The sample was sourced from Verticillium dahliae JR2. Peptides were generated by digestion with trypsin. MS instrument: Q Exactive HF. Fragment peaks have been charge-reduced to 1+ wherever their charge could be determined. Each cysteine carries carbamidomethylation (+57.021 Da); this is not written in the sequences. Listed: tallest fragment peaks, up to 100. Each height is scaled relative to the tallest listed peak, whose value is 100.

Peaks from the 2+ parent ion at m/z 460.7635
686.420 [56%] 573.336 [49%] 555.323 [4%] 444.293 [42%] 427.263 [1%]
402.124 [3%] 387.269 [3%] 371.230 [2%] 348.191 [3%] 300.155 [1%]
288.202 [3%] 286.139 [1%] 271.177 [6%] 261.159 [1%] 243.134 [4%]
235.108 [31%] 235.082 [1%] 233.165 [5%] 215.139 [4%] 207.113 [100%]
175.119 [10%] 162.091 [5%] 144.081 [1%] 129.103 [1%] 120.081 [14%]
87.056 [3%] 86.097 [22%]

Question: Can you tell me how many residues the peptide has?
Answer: Residues: 8.

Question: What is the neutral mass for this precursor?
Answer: That works out to 919.512 Da: (m/z − 1.00728) × 2.

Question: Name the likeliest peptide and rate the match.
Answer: SFLEGVIR, probability 0.99

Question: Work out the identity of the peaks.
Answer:
mz,ion
207.113,a2
686.420,y6
573.336,y5
444.293,y4
235.108,b2
86.097,Imm-L/I
120.081,Imm-F
175.119,y1
271.177,y2-NH3
233.165,int(FL-CO)
243.134,int(LE)
555.323,y5-H2O
215.139,int(LE-CO)
288.202,y2
387.269,y3
348.191,b3
261.159,int(FL)
427.263,y4-NH3
286.139,int(EGV)
300.155,int(LEG)

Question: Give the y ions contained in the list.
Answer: y1, y2, y3, y4, y5 and y6.

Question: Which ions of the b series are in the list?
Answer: b2 and b3.

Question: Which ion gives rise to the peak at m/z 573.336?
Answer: Identity of m/z 573.336: y5 - the last 5 residues (EGVIR), charge 1+.

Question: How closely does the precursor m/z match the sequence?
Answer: Error -0.3 ppm vs. calculated m/z 460.7636.